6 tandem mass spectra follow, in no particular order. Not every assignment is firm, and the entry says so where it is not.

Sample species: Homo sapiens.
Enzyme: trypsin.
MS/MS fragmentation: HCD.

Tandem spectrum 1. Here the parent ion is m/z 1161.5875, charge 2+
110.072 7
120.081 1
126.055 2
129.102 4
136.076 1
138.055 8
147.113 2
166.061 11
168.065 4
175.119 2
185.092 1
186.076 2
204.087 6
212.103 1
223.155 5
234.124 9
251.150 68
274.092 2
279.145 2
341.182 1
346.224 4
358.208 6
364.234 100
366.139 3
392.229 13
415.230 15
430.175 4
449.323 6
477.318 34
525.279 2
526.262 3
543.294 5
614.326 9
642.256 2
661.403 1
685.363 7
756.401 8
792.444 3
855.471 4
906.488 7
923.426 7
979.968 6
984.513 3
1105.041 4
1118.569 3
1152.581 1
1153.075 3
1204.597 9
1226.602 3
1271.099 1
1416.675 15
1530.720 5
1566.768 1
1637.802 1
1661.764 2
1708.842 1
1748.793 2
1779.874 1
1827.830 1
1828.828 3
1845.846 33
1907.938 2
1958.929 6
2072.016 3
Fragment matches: 147.113 [y1] | 358.208 [y3] | 415.230 [y4] | 543.294 [y5] | 614.326 [y6] | 685.363 [y7] | 756.401 [y8] | 855.471 [y9] | 984.513 [y10] | 1204.597 [y12] | 1416.675 [y14] | 1530.720 [y15] | 1661.764 [y16] | 1748.793 [y17] | 1845.846 [y18] | 923.426 [y18(2+)] | 1958.929 [y19] | 979.968 [y19(2+)] | 2072.016 [y20] | 1105.041 [y21(2+)] | 251.150 [b2] | 364.234 [b3] | 477.318 [b4] | 661.403 [b6] | 792.444 [b7] | 906.488 [b8] | 1118.569 [b10] | 1566.768 [b14] | 1637.802 [b15] | 1708.842 [b16] | 1779.874 [b17] | 1907.938 [b18] | 129.102 [y1-H2O] | 341.182 [y3-NH3] | 526.262 [y5-NH3] | 1827.830 [y18-H2O] | 1828.828 [y18-NH3] | 346.224 [b3-H2O] | 223.155 [a2] | 449.323 [a4] | 1152.581 [prec-H2O(2+)] | 1153.075 [prec-NH3(2+)] | 185.092 [internal-PS] | 212.103 [internal-NP] | 430.175 [internal-PSMN] | 642.256 [internal-PSMNPD] | 110.072 [imm H] | 136.076 [imm Y]
Ranked matches: {"IHILPSMNPDGYEVAAAQGPNK": "high, 90%"}
Modifications: none | Explained intensity: 85% | Order not shown by the fragments: P9-D10, G11-Y12, P20-N21

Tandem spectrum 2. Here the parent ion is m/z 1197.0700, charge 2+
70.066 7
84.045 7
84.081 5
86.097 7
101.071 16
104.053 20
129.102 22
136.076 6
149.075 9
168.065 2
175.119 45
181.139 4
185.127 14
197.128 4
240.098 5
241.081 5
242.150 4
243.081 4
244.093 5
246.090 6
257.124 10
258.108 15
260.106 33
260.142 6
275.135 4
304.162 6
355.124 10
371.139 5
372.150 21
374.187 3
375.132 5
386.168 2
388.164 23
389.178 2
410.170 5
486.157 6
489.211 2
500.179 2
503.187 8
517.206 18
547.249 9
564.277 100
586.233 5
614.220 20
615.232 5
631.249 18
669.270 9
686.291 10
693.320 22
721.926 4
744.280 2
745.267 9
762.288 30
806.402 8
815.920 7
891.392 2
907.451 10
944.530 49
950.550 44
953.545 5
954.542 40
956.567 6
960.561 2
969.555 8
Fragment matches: 175.119 [y1] | 304.162 [y2] | 564.277 [y4] | 693.320 [y5] | 806.402 [y6] | 907.451 [y7] | 815.920 [y13(2+)] | 260.106 [b2] | 388.164 [b3] | 517.206 [b4] | 631.249 [b5] | 762.288 [b6] | 547.249 [y4-NH3] | 243.081 [b2-NH3] | 371.139 [b3-NH3] | 500.179 [b4-NH3] | 614.220 [b5-NH3] | 744.280 [b6-H2O] | 745.267 [b6-NH3] | 489.211 [a4] | 240.098 [internal-QE-H2O] | 242.150 [internal-QL] | 244.093 [internal-EN] | 246.090 [internal-NM] | 257.124 [internal-QQ] | 258.108 [internal-QE] | 260.142 [internal-MK] | 372.150 [internal-QEN] | 374.187 [internal-NMK] | 375.132 [internal-ENM] | 386.168 [internal-QQE] | 503.187 [internal-QENM] | 70.066 [imm P] | 84.045 [imm E-H2O] | 84.081 [imm K-NH3] | 86.097 [imm L/I] | 101.071 [imm Q] | 104.053 [imm M] | 136.076 [imm Y]
Ranked matches: {"MQQENMKPQEQLTLEPYER via the M+1 peak": "high, 90%"}
Modifications: none | Explained intensity: 66% | Order not shown by the fragments: M1-Q2, K7-L12, P16-Y17

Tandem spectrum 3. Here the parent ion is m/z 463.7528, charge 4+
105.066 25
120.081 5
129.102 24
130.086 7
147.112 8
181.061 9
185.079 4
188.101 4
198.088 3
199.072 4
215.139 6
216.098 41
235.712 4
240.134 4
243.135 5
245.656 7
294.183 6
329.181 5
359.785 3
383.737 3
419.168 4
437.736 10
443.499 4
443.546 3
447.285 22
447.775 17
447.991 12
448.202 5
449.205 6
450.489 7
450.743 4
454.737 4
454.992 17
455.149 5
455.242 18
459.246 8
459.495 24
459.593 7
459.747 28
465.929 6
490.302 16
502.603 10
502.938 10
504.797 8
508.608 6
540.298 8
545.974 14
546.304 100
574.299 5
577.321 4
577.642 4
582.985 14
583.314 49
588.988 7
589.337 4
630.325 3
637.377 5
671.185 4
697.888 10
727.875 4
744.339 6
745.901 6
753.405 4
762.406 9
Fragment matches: 147.112 [y1] | 294.183 [y2] | 490.302 [y4] | 245.656 [y4(2+)] | 637.377 [y5] | 447.285 [y7(2+)] | 504.797 [y8(2+)] | 697.888 [y11(2+)] | 762.406 [y12(2+)] | 508.608 [y12(3+)] | 546.304 [y13(3+)] | 588.988 [y14(3+)] | 216.098 [b2] | 329.181 [b3] | 129.102 [y1-H2O] | 130.086 [y1-NH3] | 753.405 [y12-H2O(2+)] | 198.088 [b2-H2O] | 199.072 [b2-NH3] | 188.101 [a2] | 459.246 [prec-H2O(4+)] | 459.495 [prec-NH3(4+)] | 215.139 [internal-LE-CO] | 243.135 [internal-LE] | 120.081 [imm F] | 459.747 [prec-NH3(4+) 13C]
Ranked matches: {"SQLEEKEN[+0.9840]KKFPVFK": "very high, 99%"}
Modifications: deamidation on N8 | Explained intensity: 53% | Order not shown by the fragments: E5-E7, P12-V13

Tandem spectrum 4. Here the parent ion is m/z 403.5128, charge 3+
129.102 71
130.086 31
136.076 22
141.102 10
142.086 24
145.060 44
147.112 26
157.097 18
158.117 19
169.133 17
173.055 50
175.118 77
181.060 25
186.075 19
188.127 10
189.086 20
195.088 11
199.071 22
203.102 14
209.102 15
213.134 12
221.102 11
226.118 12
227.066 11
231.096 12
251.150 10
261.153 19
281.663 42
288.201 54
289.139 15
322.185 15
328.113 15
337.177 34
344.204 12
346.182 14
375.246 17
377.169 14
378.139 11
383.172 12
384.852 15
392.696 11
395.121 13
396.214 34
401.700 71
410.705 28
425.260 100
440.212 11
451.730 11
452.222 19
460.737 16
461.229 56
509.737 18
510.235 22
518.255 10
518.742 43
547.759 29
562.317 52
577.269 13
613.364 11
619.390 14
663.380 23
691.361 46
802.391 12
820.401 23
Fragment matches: 175.118 [y1] | 288.201 [y2] | 425.260 [y3] | 213.134 [y3(2+)] | 562.317 [y4] | 281.663 [y4(2+)] | 691.361 [y5] | 346.182 [y5(2+)] | 820.401 [y6] | 410.705 [y6(2+)] | 461.229 [y7(2+)] | 518.742 [y8(2+)] | 173.055 [b1] | 337.177 [y5-H2O(2+)] | 802.391 [y6-H2O] | 401.700 [y6-H2O(2+)] | 452.222 [y7-H2O(2+)] | 509.737 [y8-H2O(2+)] | 145.060 [a1] | 203.102 [internal-TE-CO] | 231.096 [internal-TE] | 251.150 [internal-HL] | 510.235 [y8-H2O(2+) 13C]
Ranked matches: {"[+43.0058]-EDTEEHHLR": "very high, 99%"}
Modifications: carbamylation on the N-terminus | Explained intensity: 54% | Order not shown by the fragments: none

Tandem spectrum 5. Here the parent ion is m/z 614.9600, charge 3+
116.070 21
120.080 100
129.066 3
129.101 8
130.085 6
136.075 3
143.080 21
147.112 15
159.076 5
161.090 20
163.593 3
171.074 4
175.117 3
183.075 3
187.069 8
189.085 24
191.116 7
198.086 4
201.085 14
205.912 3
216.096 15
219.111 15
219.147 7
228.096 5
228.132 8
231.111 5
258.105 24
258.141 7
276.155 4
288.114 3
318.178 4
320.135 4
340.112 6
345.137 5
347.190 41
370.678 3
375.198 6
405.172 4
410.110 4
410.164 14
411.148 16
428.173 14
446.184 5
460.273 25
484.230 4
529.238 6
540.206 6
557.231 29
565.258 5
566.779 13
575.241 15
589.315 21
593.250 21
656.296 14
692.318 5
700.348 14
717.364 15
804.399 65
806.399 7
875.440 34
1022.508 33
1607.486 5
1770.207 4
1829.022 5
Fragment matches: 147.112 [y1] | 276.155 [y2] | 347.190 [y3] | 460.273 [y4] | 589.315 [y5] | 804.399 [y7] | 875.440 [y8] | 1022.508 [y9] | 189.085 [b2] | 446.184 [b5] | 593.250 [b6] | 692.318 [b7] | 129.101 [y1-H2O] | 130.085 [y1-NH3] | 258.141 [y2-H2O] | 700.348 [y6-NH3] | 566.779 [y10-H2O(2+)] | 171.074 [b2-H2O] | 228.096 [b3-H2O] | 428.173 [b5-H2O] | 575.241 [b6-H2O] | 161.090 [a2] | 565.258 [a6] | 159.076 [internal-TG] | 183.075 [internal-EA-H2O] | 187.069 [internal-GE] | 191.116 [internal-AF-CO] | 198.086 [internal-SQ-H2O] | 201.085 [internal-EA] | 216.096 [internal-SQ] | 219.111 [internal-AF] | 228.132 [internal-VQ] | 258.105 [internal-QE] | 288.114 [internal-TGE] | 318.178 [internal-AFV] | 345.137 [internal-SQE] | 375.198 [internal-FVQ] | 405.172 [internal-GEAF] | 120.080 [imm F]
Ranked matches: {"STGEAFVQFASQEIAEK via the M+1 peak": "moderate, 75%", "STGEAFVQ[+0.9840]FASQEIAEK": "very low, 15%"}
The extra dalton could be deamidation or an isotope peak.

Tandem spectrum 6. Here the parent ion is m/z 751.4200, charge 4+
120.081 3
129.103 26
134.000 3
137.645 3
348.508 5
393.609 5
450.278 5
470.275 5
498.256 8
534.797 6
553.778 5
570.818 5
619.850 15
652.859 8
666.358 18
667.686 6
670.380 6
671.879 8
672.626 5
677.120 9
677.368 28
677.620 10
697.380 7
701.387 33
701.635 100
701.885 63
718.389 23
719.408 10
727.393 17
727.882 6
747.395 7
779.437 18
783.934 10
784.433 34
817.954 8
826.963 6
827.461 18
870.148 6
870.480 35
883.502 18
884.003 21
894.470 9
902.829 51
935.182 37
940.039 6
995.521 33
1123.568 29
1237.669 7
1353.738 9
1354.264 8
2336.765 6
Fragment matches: 450.278 [y3] | 666.358 [y5] | 779.437 [y6] | 894.470 [y7] | 995.521 [y8] | 498.256 [y8(2+)] | 1123.568 [y9] | 667.686 [y17(3+)] | 870.148 [y24(3+)] | 677.120 [y25(4+)] | 701.387 [y26(4+)] | 719.408 [b15(2+)] | 826.963 [b17(2+)] | 883.502 [b18(2+)] | 940.039 [b19(2+)] | 129.103 [y1-H2O] | 553.778 [y9-NH3(2+)] | 817.954 [b17-H2O(2+)] | 120.081 [imm F] | 677.368 [y25(4+) 13C] | 677.620 [y25(4+) 13C2] | 701.635 [y26(4+) 13C] | 701.885 [y26(4+) 13C2] | 827.461 [b17(2+) 13C] | 870.480 [y24(3+) 13C] | 884.003 [b18(2+) 13C]
Ranked matches: {"KAPPPLAAALAHEAVSQLLQTDLSEFRK via the M+1 peak": "high, 90%"}
Modifications: none | Explained intensity: 64% | Order not shown by the fragments: K1-A2, P5-A11, H12-V15, S16-Q17, S24-E25, F26-K28